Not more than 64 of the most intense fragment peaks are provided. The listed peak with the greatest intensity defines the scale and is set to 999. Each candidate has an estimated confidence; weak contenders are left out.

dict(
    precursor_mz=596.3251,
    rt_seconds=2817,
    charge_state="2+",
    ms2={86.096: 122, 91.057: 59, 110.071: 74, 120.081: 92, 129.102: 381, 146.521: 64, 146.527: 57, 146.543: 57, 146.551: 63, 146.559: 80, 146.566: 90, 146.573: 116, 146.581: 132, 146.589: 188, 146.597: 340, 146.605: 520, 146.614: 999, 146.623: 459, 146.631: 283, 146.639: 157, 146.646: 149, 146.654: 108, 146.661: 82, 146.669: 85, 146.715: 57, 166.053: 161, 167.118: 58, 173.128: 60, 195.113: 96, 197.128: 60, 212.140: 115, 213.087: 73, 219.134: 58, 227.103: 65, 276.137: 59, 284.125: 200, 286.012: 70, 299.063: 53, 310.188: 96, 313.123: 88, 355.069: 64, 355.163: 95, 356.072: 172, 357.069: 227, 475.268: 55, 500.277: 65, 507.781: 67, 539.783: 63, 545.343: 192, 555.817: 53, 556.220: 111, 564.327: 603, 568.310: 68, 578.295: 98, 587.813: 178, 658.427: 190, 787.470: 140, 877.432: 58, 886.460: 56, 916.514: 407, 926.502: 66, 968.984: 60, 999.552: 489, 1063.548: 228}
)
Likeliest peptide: KM(+15.99)EEIGRISI, probability 0.99
Calculated mass: 1190.6329 Da
Mass error: +2.3 ppm
Backbone bonds with an ion: 6 of 9
Matched peaks:
219.134  y2
545.343  y5
658.427  y6
787.470  y7
916.514  y8
1063.548  y9
276.137  b2
999.552  y9-CH4SO
212.140  b2-CH4SO
564.327  precursor-CH4SO^2
587.813  precursor-NH3^2
86.096  imm L/I

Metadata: Source species: Homo sapiens. Sample details: run type: fraction series; strain: SK-N-MC expressing HLA-A*02:01; material: cells; health: Ewing sarcoma; treatment: interferon gamma; dose: 100 IU/mL; time: 24 h; extract: HLA class I peptides (bb7.2 immunoprecipitation); fraction: 2. Protease treatment was omitted before the peptides were measured. Peptides were fragmented with HCD and the spectra were recorded on Orbitrap Fusion.